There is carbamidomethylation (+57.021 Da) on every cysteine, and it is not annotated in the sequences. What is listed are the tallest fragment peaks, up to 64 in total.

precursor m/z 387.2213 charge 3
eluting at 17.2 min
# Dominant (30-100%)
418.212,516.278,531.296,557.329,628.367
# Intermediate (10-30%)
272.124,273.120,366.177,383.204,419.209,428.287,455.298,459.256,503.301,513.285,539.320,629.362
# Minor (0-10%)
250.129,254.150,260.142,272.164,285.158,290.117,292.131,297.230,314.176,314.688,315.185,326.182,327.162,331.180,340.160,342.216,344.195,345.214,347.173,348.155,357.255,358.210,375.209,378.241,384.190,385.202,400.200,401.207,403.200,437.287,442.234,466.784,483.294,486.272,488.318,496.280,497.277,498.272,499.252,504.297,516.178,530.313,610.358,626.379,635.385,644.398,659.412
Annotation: {"y3": 345.214, "y4": 459.256, "y5": 516.278, "y6": 629.362, "y6++": 315.185, "b2": 260.142, "b3": 347.173, "b4": 418.212, "b5": 531.296, "y4-NH3": 442.234, "y5-H2O": 498.272, "y5-NH3": 499.252, "y5-NH3++": 250.129, "b4-H2O": 400.200, "b5-H2O": 513.285, "a5": 503.301, "internal GNT": 273.120, "internal LGN": 285.158, "internal MSA": 290.117, "internal NTK-H2O": 326.182, "internal NTK": 344.195, "internal MSAL": 403.200}
Suggested sequence: KMSALLGNTKP
Posterior probability: 99%
Also possible: none found
Mods: none; Theoretical neutral mass: 1158.6431 Da; Backbone bonds with an ion: 7 of 10; Protein's organism: Myxococcus xanthus; Peptide ends: one end was not made by the enzyme

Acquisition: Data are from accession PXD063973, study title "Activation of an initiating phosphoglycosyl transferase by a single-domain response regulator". Taxon: Myxococcus xanthus DK 1622. Proteins were proteolysed with trypsin. Instrument and fragmentation method: Orbitrap Exploris 480, HCD.